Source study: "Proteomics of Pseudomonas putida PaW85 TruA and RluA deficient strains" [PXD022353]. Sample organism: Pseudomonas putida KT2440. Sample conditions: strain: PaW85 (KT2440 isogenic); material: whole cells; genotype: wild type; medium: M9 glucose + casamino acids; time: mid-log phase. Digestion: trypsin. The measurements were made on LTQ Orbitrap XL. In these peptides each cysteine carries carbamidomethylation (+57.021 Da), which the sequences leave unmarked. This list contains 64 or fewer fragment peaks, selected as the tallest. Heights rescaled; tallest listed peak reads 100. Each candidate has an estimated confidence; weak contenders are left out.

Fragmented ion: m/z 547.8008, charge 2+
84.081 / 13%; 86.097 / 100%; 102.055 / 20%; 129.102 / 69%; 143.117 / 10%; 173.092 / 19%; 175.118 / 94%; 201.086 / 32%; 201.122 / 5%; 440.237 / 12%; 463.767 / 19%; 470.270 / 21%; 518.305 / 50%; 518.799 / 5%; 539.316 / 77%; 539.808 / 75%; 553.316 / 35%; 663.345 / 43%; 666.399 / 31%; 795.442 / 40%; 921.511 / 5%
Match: EAVEILQHR
Estimated confidence: firm
Other candidates: nothing close
PTMs: none | Chemical formula: C47H79N15O15 | Calculated mass: 1093.5880 Da | Precursor mass error: -0.9 ppm | Matched intensity: 50% | Cleavages seen: 6 of 8 | Residues the ladder does not order: E1-A2, Q7-H8
Peaks accounted for: Imm-L/I (86.097), a(1) (102.055), a(2) (173.092), y(1) (175.118), b(2) (201.086), y(3) (440.237), y(4) (553.316), y(5) (666.399), y(6) (795.442)